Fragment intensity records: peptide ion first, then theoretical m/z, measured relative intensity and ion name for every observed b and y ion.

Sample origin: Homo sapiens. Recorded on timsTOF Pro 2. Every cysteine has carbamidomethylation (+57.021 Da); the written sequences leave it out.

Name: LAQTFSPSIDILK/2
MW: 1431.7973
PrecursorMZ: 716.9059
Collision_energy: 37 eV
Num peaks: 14
260.1969 48 y2
313.1870 100 b3
414.2347 61 b4
488.3079 94 y4
561.3031 45 b5
601.3920 61 y5
688.4240 72 y6
785.4767 62 y7
872.5088 61 y8
1019.5771 27 y9
1060.5310 31 b10
1120.6249 94 y10
1248.6835 40 y11
1319.7206 66 y12

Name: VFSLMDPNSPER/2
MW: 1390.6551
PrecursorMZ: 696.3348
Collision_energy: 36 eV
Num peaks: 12
247.1441 53 b2
334.1761 57 b3
401.2143 29 y3
447.2602 47 b4
488.2463 19 y4
602.2892 23 y5
699.3420 100 y6
814.3690 44 y7
945.4095 26 y8
991.4553 21 b9
1058.4935 16 y9
1145.5255 20 y10

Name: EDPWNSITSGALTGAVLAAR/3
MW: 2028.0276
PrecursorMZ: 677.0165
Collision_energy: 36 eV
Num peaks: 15
245.0768 83 b2
317.1932 21 y3
430.2773 69 y4
528.2089 48 b4
529.3456 73 y5
600.3828 72 y6
642.2518 52 b5
657.4042 73 y7
758.4519 38 y8
842.3679 100 b7
871.5359 53 y9
942.5731 18 y10
999.5945 49 y11
1086.6266 47 y12
1158.5062 56 b11

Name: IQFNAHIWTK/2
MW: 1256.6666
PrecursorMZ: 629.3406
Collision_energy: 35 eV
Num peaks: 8
242.1499 75 b2
434.2398 60 y3
547.3239 59 y4
684.3828 19 y5
711.3573 42 b6
755.4199 52 y6
869.4628 100 y7
1016.5312 50 y8

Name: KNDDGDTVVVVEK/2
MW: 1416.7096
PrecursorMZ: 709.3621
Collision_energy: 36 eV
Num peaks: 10
276.1554 100 y2
358.1721 50 b3
375.2238 58 y3
473.1991 68 b4
474.2922 60 y4
773.4767 56 y7
845.3635 32 b8
944.4319 63 b9
1043.5004 63 b10
1142.5688 47 b11

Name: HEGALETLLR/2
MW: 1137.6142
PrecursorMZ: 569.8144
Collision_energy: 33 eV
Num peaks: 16
267.1088 8 b2
288.2030 15 y2
324.1302 15 b3
395.1674 20 b4
401.2871 10 y3
502.3347 21 y4
508.2514 16 b5
631.3774 12 y5
637.2940 9 b6
738.3417 10 b7
744.4614 16 y6
815.4985 25 y7
851.4258 7 b8
872.5200 100 y8
964.5098 8 b9
1001.5626 61 y9

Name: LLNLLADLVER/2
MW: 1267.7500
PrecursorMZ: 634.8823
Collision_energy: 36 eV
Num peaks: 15
227.1754 29 b2
304.1616 12 y2
341.2183 29 b3
403.2299 12 y3
454.3024 23 b4
516.3140 35 y4
567.3865 5 b5
631.3409 78 y5
638.4236 8 b6
702.3781 100 y6
753.4505 5 b7
815.4622 95 y7
928.5462 36 y8
1042.5891 39 y9
1155.6732 14 y10

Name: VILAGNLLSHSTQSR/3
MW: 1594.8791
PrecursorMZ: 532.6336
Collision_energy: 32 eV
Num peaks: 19
213.1598 96 b2
262.1510 70 y2
326.2438 29 b3
390.2096 25 y3
401.6937 54 y7++
491.2572 45 y4
514.7778 51 y9++
553.3218 37 b11++
571.7993 68 y10++
578.2892 39 y5
600.3100 37 y11++
635.8286 54 y12++
692.3706 100 y13++
715.3482 53 y6
748.9126 39 y14++
802.3802 88 y7
915.4643 48 y8
1028.5483 37 y9
1199.6127 22 y11

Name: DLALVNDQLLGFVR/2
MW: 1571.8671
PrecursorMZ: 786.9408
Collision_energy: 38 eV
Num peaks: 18
229.1183 28 b2
274.1874 24 y2
300.1554 100 b3
413.2395 48 b4
421.2558 8 y3
478.2773 60 y4
512.3079 47 b5
591.3613 40 y5
626.3508 14 b6
704.4454 3 y6
832.5040 37 y7
869.4363 14 b8
947.5309 51 y8
982.5204 16 b9
1061.5739 64 y9
1160.6422 41 y10
1273.7263 18 y11
1344.7634 7 y12

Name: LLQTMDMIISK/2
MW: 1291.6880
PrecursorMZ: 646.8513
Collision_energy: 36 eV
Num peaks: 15
227.1754 70 b2
234.1448 90 y2
347.2289 71 y3
355.2340 70 b3
460.3130 100 y4
591.3535 47 y5
702.3491 19 b6
706.3804 55 y6
833.3896 33 b7
837.4209 26 y7
938.4686 82 y8
946.4736 16 b8
1059.5577 25 b9
1066.5271 64 y9
1179.6112 35 y10